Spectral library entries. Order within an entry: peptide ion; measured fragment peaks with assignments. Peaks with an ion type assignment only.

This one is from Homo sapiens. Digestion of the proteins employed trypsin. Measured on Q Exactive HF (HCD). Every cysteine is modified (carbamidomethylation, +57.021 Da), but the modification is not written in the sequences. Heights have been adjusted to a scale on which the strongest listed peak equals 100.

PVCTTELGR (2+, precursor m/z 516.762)
peak 133.043 / 11 <immonium C(cam)>
peak 143.118 / 6 <int LG-CO>
peak 158.092 / 5 <y1-NH3>
peak 169.134 / 83 <a2>
peak 171.113 / 5 <int LG>
peak 175.119 / 19 <y1>
peak 197.128 / 28 <b2>
peak 232.140 / 3 <y2>
peak 329.163 / 3 <a3>
peak 345.224 / 10 <y3>
peak 357.158 / 9 <b3>
peak 418.701 / 3 <y7++>
peak 474.267 / 5 <y4>
peak 575.314 / 15 <y5>
peak 676.364 / 31 <y6>
peak 818.388 / 4 <y7-H2O>
peak 819.369 / 4 <y7-NH3>
peak 836.393 / 100 <y7>
peak 935.463 / 29 <y8>
Probability: 99%

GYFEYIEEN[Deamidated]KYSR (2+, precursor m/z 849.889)
peak 120.081 / 88 <immonium F>
peak 136.076 / 40 <immonium Y>
peak 175.119 / 39 <y1>
peak 193.097 / 38 <a2>
peak 221.092 / 35 <b2>
peak 368.161 / 48 <b3>
peak 425.212 / 16 <y3>
peak 440.184 / 17 <int YFE>
peak 497.201 / 28 <b4>
peak 553.312 / 39 <y4>
peak 601.789 / 27 <y9++>
peak 660.266 / 16 <b5>
peak 666.306 / 16 <y10++>
peak 668.338 / 25 <y5>
peak 739.843 / 31 <y11++>
peak 797.383 / 43 <y6>
peak 926.421 / 100 <y7>
peak 1039.508 / 77 <y8>
peak 1202.570 / 75 <y9>
peak 1331.617 / 38 <y10>
Probability: 99%

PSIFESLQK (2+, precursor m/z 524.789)
peak 120.081 / 26 <immonium F>
peak 129.102 / 43 <y1-H2O>
peak 130.086 / 29 <y1-NH3>
peak 147.113 / 46 <y1>
peak 157.097 / 58 <a2>
peak 167.081 / 35 <b2-H2O>
peak 173.128 / 23 <int SI-CO>
peak 185.092 / 90 <b2>
peak 201.123 / 17 <int SI>
peak 257.161 / 16 <y2-H2O>
peak 258.144 / 31 <y2-NH3>
peak 275.172 / 24 <y2>
peak 277.118 / 16 <int FE>
peak 280.164 / 23 <b3-H2O>
peak 298.176 / 19 <b3>
peak 388.256 / 12 <y3>
peak 475.286 / 35 <y4>
peak 477.232 / 11 <int SIFE>
peak 604.331 / 29 <y5>
peak 643.307 / 9 <b6-H2O>
peak 661.321 / 10 <b6>
peak 751.399 / 89 <y6>
peak 864.483 / 50 <y7>
peak 951.508 / 100 <y8>
Probability: 99%

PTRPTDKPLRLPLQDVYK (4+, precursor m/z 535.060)
peak 129.102 / 100 <y1-H2O>
peak 130.086 / 28 <y1-NH3>
peak 136.076 / 62 <immonium Y>
peak 147.113 / 43 <y1>
peak 310.175 / 28 <y2>
peak 334.673 / 10 <b6++>
peak 355.209 / 9 <b3>
peak 398.718 / 25 <b7++>
peak 409.241 / 13 <y3>
peak 447.936 / 10 <y11+++>
peak 448.270 / 12 <y11+++ isotope>
peak 530.557 / 11 <p-H2O++++>
peak 530.804 / 17 <p-NH3++++>
peak 531.057 / 11 <p-NH3++++ isotope>
peak 576.995 / 33 <b15+++>
peak 622.871 / 10 <y10++>
peak 668.335 / 35 <b6>
peak 671.398 / 69 <y11++>
peak 680.723 / 30 <y17+++>
peak 735.440 / 11 <y12++>
peak 743.452 / 9 <b13++>
peak 743.954 / 11 <b13++ isotope>
peak 796.430 / 15 <b7>
peak 864.993 / 48 <b15++>
peak 914.523 / 15 <b16++>
Probability: 99%